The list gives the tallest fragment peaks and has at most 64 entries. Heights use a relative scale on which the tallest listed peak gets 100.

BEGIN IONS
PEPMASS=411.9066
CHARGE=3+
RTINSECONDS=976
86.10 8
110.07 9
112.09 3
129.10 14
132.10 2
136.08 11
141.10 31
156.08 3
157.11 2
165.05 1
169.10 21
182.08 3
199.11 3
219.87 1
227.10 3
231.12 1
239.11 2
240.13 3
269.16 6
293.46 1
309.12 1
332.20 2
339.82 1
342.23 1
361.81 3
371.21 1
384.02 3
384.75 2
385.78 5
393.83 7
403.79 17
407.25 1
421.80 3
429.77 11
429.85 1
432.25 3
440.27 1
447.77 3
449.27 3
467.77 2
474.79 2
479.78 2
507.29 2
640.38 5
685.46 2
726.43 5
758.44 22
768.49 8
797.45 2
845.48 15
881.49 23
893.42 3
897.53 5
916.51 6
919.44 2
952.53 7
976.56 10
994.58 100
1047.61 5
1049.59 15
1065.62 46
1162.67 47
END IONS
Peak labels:
  994.58 y8
  1162.67 y10
  1065.62 y9
  141.10 a2
  169.10 b2
  976.56 y8-18
  110.07 imm H
  86.10 imm L/I
  768.49 y6
  269.16 y2
  1047.61 y9-18
  897.53 y7
  640.38 y5
  726.43 PEKSRK internal
  199.11 PE-28 internal
  449.27 y7^2
  112.09 imm R-17
  227.10 PE internal
  240.13 b3
  132.10 y1
  384.75 y6^2
  332.20 y8^3
  440.27 y7-18^2
Top candidate: APAPEKSRKHL
Est. probability: 0.99
PTMs: none | Monoisotopic mass: 1232.6990 Da | Precursor error: -0.8 ppm | Share of listed intensity explained: 62% | Taxon: Homo sapiens | Neutral mass: 1232.698 Da | Residues whose order the peaks leave open: S7-K9

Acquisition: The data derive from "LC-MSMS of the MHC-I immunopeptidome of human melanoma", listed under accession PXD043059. The sample comes from Homo sapiens. Experimental condition: extract: MHC class I immunoprecipitated peptides. Protease: none. The mass spectrometer used for acquisition was orbitrap.